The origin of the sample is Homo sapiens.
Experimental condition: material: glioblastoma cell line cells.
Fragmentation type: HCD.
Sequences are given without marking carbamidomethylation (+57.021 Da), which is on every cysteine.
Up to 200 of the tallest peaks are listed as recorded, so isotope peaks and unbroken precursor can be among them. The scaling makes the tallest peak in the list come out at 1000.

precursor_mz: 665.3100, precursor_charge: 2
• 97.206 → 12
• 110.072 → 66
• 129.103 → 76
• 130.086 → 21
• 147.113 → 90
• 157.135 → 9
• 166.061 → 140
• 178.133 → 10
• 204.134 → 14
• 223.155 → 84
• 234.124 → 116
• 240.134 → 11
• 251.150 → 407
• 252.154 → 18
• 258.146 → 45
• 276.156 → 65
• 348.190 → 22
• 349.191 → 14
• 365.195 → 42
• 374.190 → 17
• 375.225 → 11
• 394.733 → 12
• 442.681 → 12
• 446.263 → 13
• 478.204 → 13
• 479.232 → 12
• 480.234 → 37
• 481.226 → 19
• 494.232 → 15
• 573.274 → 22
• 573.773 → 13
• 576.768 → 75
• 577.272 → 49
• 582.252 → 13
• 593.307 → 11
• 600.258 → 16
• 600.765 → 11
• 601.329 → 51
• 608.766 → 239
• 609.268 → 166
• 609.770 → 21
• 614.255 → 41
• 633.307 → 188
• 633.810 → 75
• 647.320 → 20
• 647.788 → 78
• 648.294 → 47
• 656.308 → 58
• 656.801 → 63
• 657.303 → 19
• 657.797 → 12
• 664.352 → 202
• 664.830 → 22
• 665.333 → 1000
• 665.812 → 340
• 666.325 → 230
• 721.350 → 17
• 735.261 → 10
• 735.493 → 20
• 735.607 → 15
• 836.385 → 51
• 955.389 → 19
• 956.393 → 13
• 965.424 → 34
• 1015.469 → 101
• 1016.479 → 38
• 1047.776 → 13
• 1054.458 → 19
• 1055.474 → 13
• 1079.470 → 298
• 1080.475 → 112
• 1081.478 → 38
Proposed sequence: LHNEDQM[+15.9949]AVEK - 99%
Mods: oxidation on M7
Formula: C54H88N16O21S
Theoretical neutral mass: 1328.6031 Da
Precursor mass error: +1.8 ppm
Matched intensity: 51%
Backbone bonds with an ion: 10 of 10
Protein match: Transaldolase (TALDO1, P37837)
Protein positions: 297-307
Explained peaks:
251.150 → b2
1079.470 → y9
608.766 → y10++
633.307 → prec-CH4SO++
609.268 → y10++ 13C
1080.475 → y9 13C
1015.469 → y9-CH4SO
147.113 → y1
223.155 → a2
129.103 → y1-H2O
576.768 → y10-CH4SO++
633.810 → prec-CH4SO++ 13C
110.072 → immonium H
276.156 → y2
656.801 → prec-NH3++
656.308 → prec-H2O++
836.385 → y7
577.272 → y10-CH4SO++ 13C
258.146 → y2-H2O
365.195 → b3
1081.478 → y9 13C2
1016.479 → y9-CH4SO 13C
965.424 → y8
609.770 → y10++ 13C2
130.086 → y1-NH3
657.303 → prec-NH3++ 13C
955.389 → b8
1054.458 → b9
252.154 → b2 13C
721.350 → y6
600.258 → y10-NH3++
494.232 → b4
956.393 → b8 13C
478.204 → b8++
446.263 → y4
442.681 → b7++
600.765 → y10-NH3++ 13C
593.307 → y5
375.225 → y3